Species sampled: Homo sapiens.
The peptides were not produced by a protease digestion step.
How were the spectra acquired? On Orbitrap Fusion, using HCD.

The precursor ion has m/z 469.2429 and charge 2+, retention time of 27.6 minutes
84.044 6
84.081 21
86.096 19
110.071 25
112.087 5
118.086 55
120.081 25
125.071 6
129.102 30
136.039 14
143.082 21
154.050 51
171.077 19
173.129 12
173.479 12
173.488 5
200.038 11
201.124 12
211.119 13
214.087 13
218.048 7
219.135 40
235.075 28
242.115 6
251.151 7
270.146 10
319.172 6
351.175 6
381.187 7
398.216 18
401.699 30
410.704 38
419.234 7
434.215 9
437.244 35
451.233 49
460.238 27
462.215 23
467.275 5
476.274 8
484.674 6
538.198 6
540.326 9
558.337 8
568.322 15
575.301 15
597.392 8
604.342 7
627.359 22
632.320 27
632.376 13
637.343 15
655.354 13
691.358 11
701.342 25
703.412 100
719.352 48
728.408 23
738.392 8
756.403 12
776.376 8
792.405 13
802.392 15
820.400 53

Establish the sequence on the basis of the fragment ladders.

With a charge of 2+, the precursor at m/z 469.2429 amounts to 936.471 Da as a neutral molecule.

y-ion series, C-terminus onward, starting at 19.018 (water plus a proton):
y1 118.086: +99.068 = V
y2 219.135: +101.049 = T
y ion 476.274: +257.139 = possibly E + K, or R + T (order not shown)
y ion 632.376: +156.102 = R
y ion 703.412: +71.036 = A
Intact peptide (MH+) less the final y ion: 234.07 = possibly C + M, or M(+15.99) + S (order not shown)

Stepping through the b ions from the N-terminus, beginning from a proton (1.007):
b2 235.075: +234.068 = possibly C + M, or M(+15.99) + S (order not shown)
b4 462.215: +227.140 = possibly A + R, or L/I + N, or Q + V (order not shown)
b5 575.301: +113.086 = L/I
b6 632.320: +57.019 = G
b7 719.352: +87.032 = S
b8 820.400: +101.048 = T
Taking water and the last b ion from MH+ leaves 99.07 = V

The steps fix <gap 234.068>ARLGSTV, where a mass stands for residues that they leave open. Read L as L or I.

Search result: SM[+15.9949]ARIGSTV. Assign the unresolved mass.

- SM[+15.9949]: calculated 234.067, observed 234.068
The whole peptide comes to 936.470 Da, against 936.471 measured.

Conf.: 99%
Fragment ions:
118.086 → y1
219.135 → y2
476.274 → y5
632.376 → y6
703.412 → y7
235.075 → b2
462.215 → b4
575.301 → b5
632.320 → b6
719.352 → b7
820.400 → b8
410.704 → b8++
201.124 → y2-H2O
171.077 → b2-CH4SO
242.115 → b3-CH4SO
398.216 → b4-CH4SO
568.322 → b6-CH4SO
655.354 → b7-CH4SO
701.342 → b7-H2O
351.175 → b7-H2O++
756.403 → b8-CH4SO
802.392 → b8-H2O
401.699 → b8-H2O++
691.358 → a7
792.405 → a8
437.244 → precursor-CH4SO++
460.238 → precursor-H2O++
86.096 → L/I immonium
112.087 → R-NH3 immonium